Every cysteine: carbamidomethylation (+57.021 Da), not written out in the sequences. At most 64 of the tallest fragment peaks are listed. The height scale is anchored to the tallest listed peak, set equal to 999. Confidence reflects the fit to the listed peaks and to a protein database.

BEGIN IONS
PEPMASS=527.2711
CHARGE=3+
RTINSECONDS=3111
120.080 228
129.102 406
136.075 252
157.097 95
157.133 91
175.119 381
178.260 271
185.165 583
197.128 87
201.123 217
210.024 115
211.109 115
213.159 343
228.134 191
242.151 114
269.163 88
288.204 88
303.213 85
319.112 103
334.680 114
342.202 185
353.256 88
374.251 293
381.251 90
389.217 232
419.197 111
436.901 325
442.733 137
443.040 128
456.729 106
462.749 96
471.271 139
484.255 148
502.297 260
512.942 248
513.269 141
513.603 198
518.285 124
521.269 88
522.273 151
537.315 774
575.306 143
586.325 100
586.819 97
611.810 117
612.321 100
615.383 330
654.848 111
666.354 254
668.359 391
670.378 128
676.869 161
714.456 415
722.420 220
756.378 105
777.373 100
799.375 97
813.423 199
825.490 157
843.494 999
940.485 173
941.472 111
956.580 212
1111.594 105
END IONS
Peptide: [Carbamyl]-LDHKFDLMYAKR, 80%
Precursor neutral mass: 1578.791 Da
Ions assigned: 537.315 = y4; 129.102 = a1; 668.359 = y5; 175.119 = y1; 436.901 = y10³⁺; 374.251 = y3; 136.075 = imm Y; 120.080 = imm F; 522.273 = y8²⁺; 513.269 = y8-H2O²⁺; 334.680 = y5²⁺; 654.848 = y10²⁺; 456.729 = b7²⁺; 586.325 = y9²⁺; 799.375 = b6; 157.097 = b1; 269.163 = y4²⁺; 521.269 = precursor-H2O³⁺; 303.213 = y2

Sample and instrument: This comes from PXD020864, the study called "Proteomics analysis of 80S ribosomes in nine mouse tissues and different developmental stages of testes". The sample originates from Mus musculus. Recorded for this sample: material: kidney; time: adult; extract: 80S ribosome (monosome) proteins. The peptides come from proteins digested with trypsin. The instrument was Orbitrap Fusion Lumos, and the fragmentation method was HCD.